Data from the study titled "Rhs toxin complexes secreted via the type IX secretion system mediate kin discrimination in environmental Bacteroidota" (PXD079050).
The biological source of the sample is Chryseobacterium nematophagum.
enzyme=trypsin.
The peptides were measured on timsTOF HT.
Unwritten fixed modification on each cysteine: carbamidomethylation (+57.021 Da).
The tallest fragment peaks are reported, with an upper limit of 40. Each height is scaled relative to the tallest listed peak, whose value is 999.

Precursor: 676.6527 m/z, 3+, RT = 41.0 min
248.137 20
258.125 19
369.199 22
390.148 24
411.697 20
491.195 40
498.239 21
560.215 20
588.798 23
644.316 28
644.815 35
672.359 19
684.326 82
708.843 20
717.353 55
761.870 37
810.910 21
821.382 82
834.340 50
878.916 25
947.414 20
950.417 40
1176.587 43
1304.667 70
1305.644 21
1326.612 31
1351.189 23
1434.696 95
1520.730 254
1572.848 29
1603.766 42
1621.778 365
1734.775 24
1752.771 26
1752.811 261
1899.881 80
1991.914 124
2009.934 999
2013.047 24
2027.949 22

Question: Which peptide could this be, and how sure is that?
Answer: QFMTSEQLLEHWQ[Deamidated]GHR
Estimated confidence: 0.99

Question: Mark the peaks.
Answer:
- y3, 369.199
- y4, 498.239
- y5, 684.326
- y6, 821.382
- y7, 950.417
- y9, 1176.587
- y9^2, 588.798
- y10, 1304.667
- y11^2, 717.353
- y12, 1520.730
- y13, 1621.778
- y14, 1752.811
- y15, 1899.881
- y10-NH3^2, 644.316
- y11-NH3^2, 708.843
- y13-H2O, 1603.766
- y14-H2O, 1734.775
- b2-H2O, 258.125
- b3-NH3, 390.148
- b4-NH3, 491.195
- b7-H2O, 834.340
- b8-H2O, 947.414
- b11-H2O, 1326.612
- a2, 248.137
- precursor, 2027.949
- y10-NH3^2 isotope, 644.815

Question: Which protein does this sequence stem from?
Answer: Damage-inducible protein DinB (D1632_06835, A0A3M7LCU8), residues 10 to 25.

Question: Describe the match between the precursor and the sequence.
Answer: Calculated m/z: 676.6513; error: +2.1 ppm.

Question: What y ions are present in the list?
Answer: y3, y4, y5, y6, y7, y9, y10, y11, y12, y13, y14 and y15.